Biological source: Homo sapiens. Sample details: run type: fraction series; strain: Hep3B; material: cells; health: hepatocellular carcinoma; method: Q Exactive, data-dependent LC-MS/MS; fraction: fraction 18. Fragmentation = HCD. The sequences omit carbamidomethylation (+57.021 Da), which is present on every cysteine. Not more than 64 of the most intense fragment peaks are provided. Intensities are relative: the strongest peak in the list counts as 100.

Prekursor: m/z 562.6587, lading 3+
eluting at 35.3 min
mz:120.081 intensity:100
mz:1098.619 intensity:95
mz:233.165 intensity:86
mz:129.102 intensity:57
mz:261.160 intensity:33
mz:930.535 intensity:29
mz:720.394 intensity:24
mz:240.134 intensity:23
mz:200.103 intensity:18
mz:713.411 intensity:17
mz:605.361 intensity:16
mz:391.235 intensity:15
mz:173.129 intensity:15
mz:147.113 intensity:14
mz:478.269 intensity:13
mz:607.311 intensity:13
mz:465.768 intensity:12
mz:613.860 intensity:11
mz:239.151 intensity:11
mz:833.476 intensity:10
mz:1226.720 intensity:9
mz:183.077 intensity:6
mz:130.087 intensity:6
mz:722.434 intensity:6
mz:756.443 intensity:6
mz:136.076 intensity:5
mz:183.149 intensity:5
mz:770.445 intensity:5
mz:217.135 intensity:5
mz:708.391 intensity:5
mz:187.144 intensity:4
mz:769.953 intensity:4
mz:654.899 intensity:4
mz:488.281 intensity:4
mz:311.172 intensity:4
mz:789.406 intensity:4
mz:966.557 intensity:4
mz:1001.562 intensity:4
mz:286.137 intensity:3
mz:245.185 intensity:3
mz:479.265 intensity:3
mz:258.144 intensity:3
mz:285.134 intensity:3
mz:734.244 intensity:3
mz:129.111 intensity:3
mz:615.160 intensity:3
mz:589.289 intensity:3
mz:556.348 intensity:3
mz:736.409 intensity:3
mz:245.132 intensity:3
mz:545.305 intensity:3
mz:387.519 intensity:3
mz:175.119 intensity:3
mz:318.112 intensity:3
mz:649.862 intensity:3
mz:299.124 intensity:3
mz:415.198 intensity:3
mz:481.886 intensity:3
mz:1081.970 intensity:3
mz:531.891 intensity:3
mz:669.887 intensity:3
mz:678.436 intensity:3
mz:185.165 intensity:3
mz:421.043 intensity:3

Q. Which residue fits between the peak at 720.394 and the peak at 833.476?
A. Gap: 113.082 | Match: leucine or isoleucine (L/I) | Residue mass: 113.084

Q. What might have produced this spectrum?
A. FLAQKPAPLLESPFK 0.99

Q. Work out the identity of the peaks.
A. 120.081 imm. F, 129.102 y1-H2O, 130.087 y1-NH3, 147.113 y1, 200.103 internal AQ, 233.165 a2, 261.160 b2, 391.235 y3, 465.768 y8++, 478.269 y4, 607.311 y5, 613.860 y11++, 713.411 y13++, 720.394 y6, 756.443 b7, 769.953 y14++, 770.445 b14++, 833.476 y7, 930.535 y8, 1001.562 y9, 1098.619 y10, 1226.720 y11